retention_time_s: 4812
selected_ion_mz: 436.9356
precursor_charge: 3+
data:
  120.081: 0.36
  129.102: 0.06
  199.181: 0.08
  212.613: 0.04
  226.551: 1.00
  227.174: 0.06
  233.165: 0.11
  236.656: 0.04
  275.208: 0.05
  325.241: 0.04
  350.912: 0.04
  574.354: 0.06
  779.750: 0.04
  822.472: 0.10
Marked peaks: y2 +KK 275.208, y5 +ADL 574.354, y7 +TF 822.472, y1-H2O 129.102, a2 233.165, imm(F) 120.081
Best hit: FLLITFADLKK [0.45]; alternatively FLLLTFADLKK [0.45]
The sequence fits with Ile and with Leu.

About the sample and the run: Sample: Fomitopsis pinicola. Digested with trypsin. Data acquired on Orbitrap Exploris 480.